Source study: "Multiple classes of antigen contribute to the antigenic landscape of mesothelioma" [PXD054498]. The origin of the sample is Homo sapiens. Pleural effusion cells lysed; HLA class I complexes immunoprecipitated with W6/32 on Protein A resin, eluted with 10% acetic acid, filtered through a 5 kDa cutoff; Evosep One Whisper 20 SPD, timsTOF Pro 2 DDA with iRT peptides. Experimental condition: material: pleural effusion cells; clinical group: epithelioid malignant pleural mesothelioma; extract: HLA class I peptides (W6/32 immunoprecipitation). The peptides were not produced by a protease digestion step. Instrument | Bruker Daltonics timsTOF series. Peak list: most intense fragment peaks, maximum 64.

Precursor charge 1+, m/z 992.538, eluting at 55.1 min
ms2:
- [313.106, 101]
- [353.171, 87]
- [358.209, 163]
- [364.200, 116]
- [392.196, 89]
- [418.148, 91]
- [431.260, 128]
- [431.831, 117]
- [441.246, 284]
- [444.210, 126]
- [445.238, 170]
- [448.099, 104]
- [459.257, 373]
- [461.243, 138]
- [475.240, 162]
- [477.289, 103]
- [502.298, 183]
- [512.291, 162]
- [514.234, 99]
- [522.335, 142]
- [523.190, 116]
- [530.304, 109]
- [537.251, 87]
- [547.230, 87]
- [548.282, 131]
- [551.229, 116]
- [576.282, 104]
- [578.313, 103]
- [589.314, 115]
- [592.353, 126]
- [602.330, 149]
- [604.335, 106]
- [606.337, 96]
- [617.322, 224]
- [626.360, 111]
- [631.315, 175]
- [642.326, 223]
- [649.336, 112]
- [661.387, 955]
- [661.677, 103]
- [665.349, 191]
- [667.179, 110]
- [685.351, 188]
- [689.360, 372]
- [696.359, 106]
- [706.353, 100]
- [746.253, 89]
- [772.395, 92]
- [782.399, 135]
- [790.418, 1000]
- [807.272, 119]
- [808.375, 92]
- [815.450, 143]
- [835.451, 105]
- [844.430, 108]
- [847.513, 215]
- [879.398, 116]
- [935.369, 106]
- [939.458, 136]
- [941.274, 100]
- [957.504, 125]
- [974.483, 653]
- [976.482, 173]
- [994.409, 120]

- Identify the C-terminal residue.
  Leucine or isoleucine (L/I).

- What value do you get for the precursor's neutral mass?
  991.531 Da, where the mass equals 1 times (m/z − 1.00728).

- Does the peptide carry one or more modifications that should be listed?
  Negative.

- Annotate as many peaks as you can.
  358.209: int. PFL | 392.196: int. FPF | 459.257: int. PFLT | 530.304: int. PFLTA | 548.282: a5 | 576.282: b5 | 602.330: int. PFPFL | 661.387: y6 | 689.360: b6 | 772.395: b7-H2O | 790.418: b7

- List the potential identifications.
  SPFPFLTAL
Match confidence: secure
Next best: none

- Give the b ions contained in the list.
  b5, b6 and b7.

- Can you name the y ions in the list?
  y6.